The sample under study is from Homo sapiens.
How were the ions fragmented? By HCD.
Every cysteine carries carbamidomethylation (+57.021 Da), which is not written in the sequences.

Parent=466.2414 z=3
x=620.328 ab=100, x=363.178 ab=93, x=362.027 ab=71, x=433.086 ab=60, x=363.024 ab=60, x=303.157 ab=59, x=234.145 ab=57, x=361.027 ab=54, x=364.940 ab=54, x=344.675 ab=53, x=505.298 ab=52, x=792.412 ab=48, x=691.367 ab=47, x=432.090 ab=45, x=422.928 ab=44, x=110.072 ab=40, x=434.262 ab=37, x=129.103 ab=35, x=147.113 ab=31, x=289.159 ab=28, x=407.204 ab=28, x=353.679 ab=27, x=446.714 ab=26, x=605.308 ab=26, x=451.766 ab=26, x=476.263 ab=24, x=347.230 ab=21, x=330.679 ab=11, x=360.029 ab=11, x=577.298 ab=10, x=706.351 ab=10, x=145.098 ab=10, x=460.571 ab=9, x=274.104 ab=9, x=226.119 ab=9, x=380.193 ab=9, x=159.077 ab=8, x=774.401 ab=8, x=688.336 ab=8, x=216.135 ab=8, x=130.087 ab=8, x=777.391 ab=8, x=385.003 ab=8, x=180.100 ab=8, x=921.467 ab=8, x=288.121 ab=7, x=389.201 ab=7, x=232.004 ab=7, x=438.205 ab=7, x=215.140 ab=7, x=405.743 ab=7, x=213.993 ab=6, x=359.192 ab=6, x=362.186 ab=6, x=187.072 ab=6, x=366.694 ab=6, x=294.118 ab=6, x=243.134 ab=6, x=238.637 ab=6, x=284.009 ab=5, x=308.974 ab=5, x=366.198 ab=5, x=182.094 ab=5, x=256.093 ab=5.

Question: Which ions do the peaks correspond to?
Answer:
110.072: Imm-H
129.103: y1-H2O
130.087: y1-NH3
147.113: y1
159.077: internal-AS
182.094: b3(2+)
187.072: internal-AD
215.140: internal-LE-CO
216.135: y2-H2O
226.119: b2
234.145: y2
238.637: b4(2+)
243.134: internal-LE
256.093: internal-DAS-H2O
274.104: internal-DAS
288.121: internal-TAD
303.157: b5(2+)
344.675: b6-H2O(2+)
347.230: y3
353.679: b6(2+)
359.192: internal-ASLS
363.178: b3
380.193: b7-H2O(2+)
389.201: b7(2+)
434.262: y4
438.205: b8-NH3(2+)
446.714: b8(2+)
460.571: prec-NH3(3+)
476.263: b4
505.298: y5
577.298: y11-H2O(2+)
605.308: b5
620.328: y6
688.336: b6-H2O
691.367: y7
706.351: b6
774.401: y8-H2O
777.391: b7
792.412: y8
921.467: y9

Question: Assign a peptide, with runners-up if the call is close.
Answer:
1. PQHLETADASLSK | confident

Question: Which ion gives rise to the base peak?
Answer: m/z 620.328 represents y6, namely the last 6 residues (DASLSK), charge 1+.